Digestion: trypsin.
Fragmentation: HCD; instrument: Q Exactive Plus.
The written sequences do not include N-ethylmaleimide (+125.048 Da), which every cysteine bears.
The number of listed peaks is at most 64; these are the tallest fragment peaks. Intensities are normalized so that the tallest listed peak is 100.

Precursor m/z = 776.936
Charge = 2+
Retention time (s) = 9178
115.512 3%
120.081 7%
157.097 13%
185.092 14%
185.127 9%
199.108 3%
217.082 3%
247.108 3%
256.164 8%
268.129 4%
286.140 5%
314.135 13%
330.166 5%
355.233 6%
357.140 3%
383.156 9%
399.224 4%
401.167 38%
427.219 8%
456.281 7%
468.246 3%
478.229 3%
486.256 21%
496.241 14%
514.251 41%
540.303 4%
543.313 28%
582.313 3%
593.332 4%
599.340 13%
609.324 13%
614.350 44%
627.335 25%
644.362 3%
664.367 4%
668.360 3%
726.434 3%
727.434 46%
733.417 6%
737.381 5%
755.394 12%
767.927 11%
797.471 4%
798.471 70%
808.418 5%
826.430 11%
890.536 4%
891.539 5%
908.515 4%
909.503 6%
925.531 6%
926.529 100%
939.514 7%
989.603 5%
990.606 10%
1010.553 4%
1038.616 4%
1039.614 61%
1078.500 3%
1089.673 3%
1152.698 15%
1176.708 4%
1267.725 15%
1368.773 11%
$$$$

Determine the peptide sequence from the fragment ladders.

A neutral mass of 1551.857 Da follows from the precursor at m/z 776.936 with charge 2+.

Starting from water plus a proton (19.018), the y series reads from the C-terminus:
y1 185.127: +166.109 = R(+10.01)
y2 256.164: +71.037 = A
y3 355.233: +99.069 = V
y4 456.281: +101.048 = T
y5 543.313: +87.032 = S
y6 614.350: +71.037 = A
y7 727.434: +113.084 = L/I
y8 798.471: +71.037 = A
y9 926.529: +128.058 = Q
y10 1039.614: +113.085 = L/I
y11 1152.698: +113.084 = L/I
y12 1267.725: +115.027 = D
y13 1368.773: +101.048 = T
From the final y ion to the whole peptide (MH+): 184.09 = maybe P + S; order not shown

b fragments, read from the N-terminus, starting with one proton (1.007):
b2 185.092: +184.085 = maybe P + S; order not shown
b3 286.140: +101.048 = T
b4 401.167: +115.027 = D
b5 514.251: +113.084 = L/I
b6 627.335: +113.084 = L/I
b7 755.394: +128.059 = Q
b8 826.430: +71.036 = A
b9 939.514: +113.084 = L/I
b10 1010.553: +71.039 = A

Combined: {184.085}TDLLQALASTVAR(+10.01). These steps give only the mass of each gap. Any L could be I.

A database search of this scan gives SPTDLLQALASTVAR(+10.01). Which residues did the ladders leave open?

SP weighs 184.085, for the gap of 184.085.
The whole peptide comes to 1551.850 Da, against 1551.857 measured.

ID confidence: firm, 99%
Explained peaks: 157.097 -> a(2) | 185.092 -> b(2) | 185.127 -> y(1) | 199.108 -> internal PT | 217.082 -> internal TD | 256.164 -> y(2) | 268.129 -> b(3)-H2O | 286.140 -> b(3) | 314.135 -> internal PTD | 330.166 -> internal TDL | 355.233 -> y(3) | 383.156 -> b(4)-H2O | 401.167 -> b(4) | 427.219 -> internal PTDL | 456.281 -> y(4) | 486.256 -> a(5) | 496.241 -> b(5)-H2O | 514.251 -> b(5) | 540.303 -> internal PTDLL | 543.313 -> y(5) | 599.340 -> a(6) | 609.324 -> b(6)-H2O | 614.350 -> y(6) | 627.335 -> b(6) | 668.360 -> internal PTDLLQ | 727.434 -> y(7) | 733.417 -> y(14)++ | 737.381 -> b(7)-H2O | 755.394 -> b(7) | 767.927 -> parent-H2O++ | 798.471 -> y(8) | 808.418 -> b(8)-H2O | 826.430 -> b(8) | 908.515 -> y(9)-H2O | 909.503 -> y(9)-NH3 | 926.529 -> y(9) | 939.514 -> b(9) | 1010.553 -> b(10) | 1039.614 -> y(10) | 1152.698 -> y(11) | 1267.725 -> y(12) | 1368.773 -> y(13)